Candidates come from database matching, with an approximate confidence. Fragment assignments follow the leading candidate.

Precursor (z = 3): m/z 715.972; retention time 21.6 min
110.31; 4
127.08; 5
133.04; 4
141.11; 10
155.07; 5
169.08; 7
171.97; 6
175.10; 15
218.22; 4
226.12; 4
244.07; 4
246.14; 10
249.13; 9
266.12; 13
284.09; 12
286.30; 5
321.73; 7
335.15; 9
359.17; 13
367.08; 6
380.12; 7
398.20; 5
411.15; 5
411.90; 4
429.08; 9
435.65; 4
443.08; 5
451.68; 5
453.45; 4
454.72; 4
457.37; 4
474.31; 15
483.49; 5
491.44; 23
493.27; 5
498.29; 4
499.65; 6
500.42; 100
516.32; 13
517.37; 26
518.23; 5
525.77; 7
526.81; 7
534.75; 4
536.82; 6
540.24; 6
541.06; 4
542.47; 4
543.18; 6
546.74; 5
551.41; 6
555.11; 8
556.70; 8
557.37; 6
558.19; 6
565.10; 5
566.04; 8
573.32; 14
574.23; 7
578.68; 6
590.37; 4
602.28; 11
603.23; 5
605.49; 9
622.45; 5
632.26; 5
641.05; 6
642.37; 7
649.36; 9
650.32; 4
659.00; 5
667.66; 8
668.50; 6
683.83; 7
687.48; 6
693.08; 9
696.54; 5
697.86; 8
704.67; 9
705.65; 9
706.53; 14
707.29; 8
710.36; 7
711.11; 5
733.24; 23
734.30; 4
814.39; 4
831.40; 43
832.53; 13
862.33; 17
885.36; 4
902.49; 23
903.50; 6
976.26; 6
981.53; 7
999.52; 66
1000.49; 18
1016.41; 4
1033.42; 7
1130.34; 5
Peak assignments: y1 +R at 175.10, y2 +A at 246.14, y3 +I at 359.17, y4 +D at 474.31, y5 +Q at 602.28, y7 +DN at 831.40, y8 +A at 902.49, y9 +P at 999.52, y9^2+ at 500.42, y10^2+ +N at 557.37, b2 +HQ at 266.12, b3 +Y at 429.08, b4 +S at 516.32, b5 +G at 573.32, b6 +C[+57.0215] at 733.24, b7 +E at 862.33, b9 +NG at 1033.42, b9^2+ at 517.37, y7-NH3 at 814.39, y9-H2O^2+ at 491.44, b2-NH3 at 249.13, b3-H2O at 411.15, b12-H2O^2+ at 649.36, y5 isotope at 603.23, b6 isotope at 734.30, y7 isotope at 832.53, y8 isotope at 903.50, y9 isotope at 1000.49
Proposed sequence: HQYSGC[+57.0215]ENGNPADNQDIAR (0.99)
Mods: carbamidomethylation on C6
Chemical formula: C85H128N30O34S
Calculated mass: 2144.8930 Da
Explained intensity: 55%
Cleavages seen: 15 of 18
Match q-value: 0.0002
Precursor neutral mass: 2144.894 Da

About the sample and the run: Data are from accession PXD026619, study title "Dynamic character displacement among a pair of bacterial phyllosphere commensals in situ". Organisms in this study: Rhizobium sp. Leaf68 and Sphingomonas sp. Leaf257. For digestion, trypsin was used. Setup: Orbitrap Fusion, HCD. Fragment m/z values are accurate only to about 0.5.